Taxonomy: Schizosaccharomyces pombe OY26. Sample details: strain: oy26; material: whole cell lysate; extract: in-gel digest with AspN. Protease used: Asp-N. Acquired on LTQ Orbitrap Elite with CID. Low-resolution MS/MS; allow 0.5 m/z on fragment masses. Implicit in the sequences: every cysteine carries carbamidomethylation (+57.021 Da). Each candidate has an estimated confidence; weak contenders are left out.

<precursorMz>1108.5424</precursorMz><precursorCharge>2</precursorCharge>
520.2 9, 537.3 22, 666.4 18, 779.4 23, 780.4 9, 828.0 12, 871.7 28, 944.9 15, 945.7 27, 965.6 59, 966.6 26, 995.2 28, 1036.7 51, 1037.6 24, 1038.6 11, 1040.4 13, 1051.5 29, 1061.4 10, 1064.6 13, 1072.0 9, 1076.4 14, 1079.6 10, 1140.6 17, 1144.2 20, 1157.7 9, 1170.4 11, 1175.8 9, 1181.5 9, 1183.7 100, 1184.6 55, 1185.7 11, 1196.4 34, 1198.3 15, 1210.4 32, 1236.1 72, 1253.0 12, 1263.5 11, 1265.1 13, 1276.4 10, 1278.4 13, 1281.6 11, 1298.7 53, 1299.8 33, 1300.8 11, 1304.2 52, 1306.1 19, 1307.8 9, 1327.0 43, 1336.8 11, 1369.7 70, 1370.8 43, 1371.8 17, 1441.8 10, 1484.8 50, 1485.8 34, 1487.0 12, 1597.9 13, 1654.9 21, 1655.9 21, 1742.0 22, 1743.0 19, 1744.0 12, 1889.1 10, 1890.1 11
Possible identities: {"DIVFSGLDADFAGEIEKSFR": "firm"}
Error: -4.3 ppm
Explained intensity: 55%
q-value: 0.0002
Protein: Aspartate-semialdehyde dehydrogenase (hom2, P78780)
Species: Schizosaccharomyces pombe
Neutral mass: 2215.070 Da
Matched peaks: y(4)-NH3 = 520.2, y(4) = 537.3, y(5) = 666.4, y(6) = 779.4, y(6) iso1 = 780.4, y(15)++ = 828.0, y(16)++ = 871.7, y(8) = 965.6, y(8) iso1 = 966.6, y(9) = 1036.7, y(9) iso1 = 1037.6, y(10) = 1183.7, y(10) iso1 = 1184.6, y(11) = 1298.7, y(11) iso1 = 1299.8, y(12) = 1369.7, y(12) iso1 = 1370.8, y(13) = 1484.8, y(13) iso1 = 1485.8, y(14) = 1597.9, y(15) = 1654.9, y(15) iso1 = 1655.9, y(16) = 1742.0, y(16) iso1 = 1743.0, y(17) = 1889.1, y(17) iso1 = 1890.1